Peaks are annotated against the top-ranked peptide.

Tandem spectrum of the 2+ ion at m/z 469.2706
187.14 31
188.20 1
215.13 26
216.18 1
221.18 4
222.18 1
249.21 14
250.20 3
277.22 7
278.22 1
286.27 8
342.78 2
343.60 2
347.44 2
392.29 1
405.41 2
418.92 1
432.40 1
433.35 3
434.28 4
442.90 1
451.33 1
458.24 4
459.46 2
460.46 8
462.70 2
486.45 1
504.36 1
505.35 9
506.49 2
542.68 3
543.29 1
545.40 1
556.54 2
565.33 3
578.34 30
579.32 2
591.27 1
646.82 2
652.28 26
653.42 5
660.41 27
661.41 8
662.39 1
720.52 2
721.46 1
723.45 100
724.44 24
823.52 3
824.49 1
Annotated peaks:
- 187.14: a2
- 215.13: b2
- 286.27: b3
- 433.35: b4
- 434.28: y4
- 460.46: parent-H2O++
- 505.35: y5
- 506.49: y5 iso1
- 652.28: y6
- 653.42: y6 iso1
- 660.41: b7-H2O
- 723.45: y7
- 724.44: y7 iso1
Candidate peptides:
#1 TLAFASSLK, probability 0.99
Formula: C43H72N10O13
Monoisotopic mass: 936.5280 Da
Explained intensity: 70%
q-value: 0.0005
Neutral mass: 936.527 Da
Residues whose order the peaks leave open: T1-L2, S6-K9

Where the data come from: The study's record names Bathymodiolus thermophilus and Bathymodiolus azoricus. Experimental condition: material: gill tissue. Proteins were subjected to digestion with trypsin. Fragment masses are of low resolution, good to about 0.5 m/z.